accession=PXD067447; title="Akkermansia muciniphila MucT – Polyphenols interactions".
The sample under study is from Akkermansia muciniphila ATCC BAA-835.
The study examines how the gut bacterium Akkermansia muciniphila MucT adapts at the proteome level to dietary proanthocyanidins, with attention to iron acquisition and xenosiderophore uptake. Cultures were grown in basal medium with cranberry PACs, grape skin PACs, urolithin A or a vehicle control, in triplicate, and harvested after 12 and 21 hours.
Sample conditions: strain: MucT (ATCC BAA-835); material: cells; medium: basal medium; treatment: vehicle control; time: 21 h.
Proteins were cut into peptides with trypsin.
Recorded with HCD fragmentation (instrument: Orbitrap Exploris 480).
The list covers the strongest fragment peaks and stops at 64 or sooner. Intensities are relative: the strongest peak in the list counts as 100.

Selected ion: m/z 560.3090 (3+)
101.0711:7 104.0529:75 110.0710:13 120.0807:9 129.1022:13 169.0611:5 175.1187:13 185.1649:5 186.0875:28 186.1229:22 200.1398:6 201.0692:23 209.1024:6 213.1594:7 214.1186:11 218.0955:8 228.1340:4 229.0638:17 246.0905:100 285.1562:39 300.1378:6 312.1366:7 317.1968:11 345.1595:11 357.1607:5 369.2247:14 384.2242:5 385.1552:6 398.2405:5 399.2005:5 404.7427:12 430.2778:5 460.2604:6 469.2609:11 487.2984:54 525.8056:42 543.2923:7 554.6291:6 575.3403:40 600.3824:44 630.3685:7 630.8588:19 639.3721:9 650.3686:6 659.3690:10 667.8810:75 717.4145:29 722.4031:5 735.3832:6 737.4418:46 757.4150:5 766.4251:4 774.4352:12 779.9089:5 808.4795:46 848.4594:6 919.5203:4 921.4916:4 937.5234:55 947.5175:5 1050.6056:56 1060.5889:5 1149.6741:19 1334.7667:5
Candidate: MNVGQVLEAHLGIAAR (99%)
PTMs: none
Molecular formula: C72H123N23O21S
Theoretical neutral mass: 1677.8985 Da
Precursor error: +4.0 ppm
Bond coverage: 14 of 15
Species: Akkermansia muciniphila
Precursor neutral mass: 1677.905 Da
Peak annotations:
246.0905: b2
667.8810: y13^2
104.0529: imm M
1050.6056: y10
937.5234: y9
487.2984: y5
737.4418: y7
808.4795: y8
600.3824: y6
525.8056: y10^2
575.3403: y11^2
285.1562: int. VGQ
717.4145: y14^2
186.0875: int. GQ
186.1229: int. NV-CO
1149.6741: y11
630.8588: y12-NH3^2
229.0638: b2-NH3
369.2247: y7^2
110.0710: imm H
175.1187: y1
404.7427: y8^2
774.4352: y15^2
345.1595: b3
317.1968: y3
469.2609: y9^2
214.1186: int. NV
659.3690: y13-NH3^2
639.3721: y12^2
218.0955: a2
101.0711: imm Q
630.3685: y12-H2O^2
213.1594: int. VL
460.2604: y9-H2O^2
209.1024: int. AH
554.6291: precursor-NH3^3
385.1552: b4-NH3
200.1398: int. QV-CO
430.2778: y4
185.1649: int. VL-CO
384.2242: int. VGQV
398.2405: int. GQVL
399.2005: int. NVGQ
228.1340: int. QV